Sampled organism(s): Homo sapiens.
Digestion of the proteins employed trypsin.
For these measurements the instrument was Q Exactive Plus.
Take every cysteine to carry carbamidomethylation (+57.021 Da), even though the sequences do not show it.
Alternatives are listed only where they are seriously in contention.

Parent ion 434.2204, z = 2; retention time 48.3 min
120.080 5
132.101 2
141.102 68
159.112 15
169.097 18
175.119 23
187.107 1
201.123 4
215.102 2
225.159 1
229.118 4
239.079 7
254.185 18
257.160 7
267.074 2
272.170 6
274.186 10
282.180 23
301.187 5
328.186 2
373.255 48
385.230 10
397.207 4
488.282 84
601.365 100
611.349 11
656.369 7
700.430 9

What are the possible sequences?
S[+79.9663]VLDVVR, near certain

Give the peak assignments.
b2-H3PO4+: 169.10
y1+: 175.12
internal DV-CO: 187.11
internal LD-CO: 201.12
internal DV: 215.10
internal LD: 229.12
a2+: 239.08
y2-NH3+: 257.16
b2+: 267.07
y2+: 274.19
b3-H3PO4+: 282.18
y5++: 301.19
internal VLD: 328.19
y3+: 373.26
precursor-H3PO4++: 385.23
b4-H3PO4+: 397.21
y4+: 488.28
y5+: 601.37
y6+: 700.43

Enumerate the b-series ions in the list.
b2.

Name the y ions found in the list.
y1, y2, y3, y4, y5 and y6.

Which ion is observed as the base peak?
For m/z 601.365, the assignment is y5+: the last 5 residues (LDVVR), charge 1+.